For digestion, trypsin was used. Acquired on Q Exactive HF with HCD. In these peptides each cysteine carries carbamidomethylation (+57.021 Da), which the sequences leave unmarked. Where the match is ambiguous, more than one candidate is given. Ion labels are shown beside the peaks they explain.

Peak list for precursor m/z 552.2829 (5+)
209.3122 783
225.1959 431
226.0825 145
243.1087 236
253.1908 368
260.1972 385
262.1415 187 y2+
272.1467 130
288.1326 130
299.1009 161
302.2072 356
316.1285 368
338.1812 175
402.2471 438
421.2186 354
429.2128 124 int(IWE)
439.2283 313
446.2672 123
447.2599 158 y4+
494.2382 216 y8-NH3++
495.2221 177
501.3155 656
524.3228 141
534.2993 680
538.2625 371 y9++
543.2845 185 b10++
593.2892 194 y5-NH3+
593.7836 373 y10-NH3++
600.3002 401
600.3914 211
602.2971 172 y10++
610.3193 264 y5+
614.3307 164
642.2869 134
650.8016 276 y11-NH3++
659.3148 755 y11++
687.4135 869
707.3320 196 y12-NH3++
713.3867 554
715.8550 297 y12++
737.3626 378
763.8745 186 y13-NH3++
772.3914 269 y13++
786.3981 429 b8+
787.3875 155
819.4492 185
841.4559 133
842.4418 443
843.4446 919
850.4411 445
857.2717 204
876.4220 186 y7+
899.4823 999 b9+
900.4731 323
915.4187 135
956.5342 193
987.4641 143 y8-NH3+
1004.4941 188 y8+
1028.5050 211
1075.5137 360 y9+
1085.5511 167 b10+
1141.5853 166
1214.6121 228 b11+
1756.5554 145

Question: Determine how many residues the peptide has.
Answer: Length: 24 residues.

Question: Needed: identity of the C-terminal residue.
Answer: K (lysine).

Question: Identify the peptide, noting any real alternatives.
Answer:
* SVGGKEDLIWELLNQAQEHYGKDK (confidence 99%)

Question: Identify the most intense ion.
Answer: At m/z 899.4823 the ion is b9+, which denotes the first 9 residues (SVGGKEDLI), charge 1+.

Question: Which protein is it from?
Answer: Serotransferrin (TF, A0A452RUE7, Ursus americanus), residues 280 to 303; number of other genes with the same peptide: 2.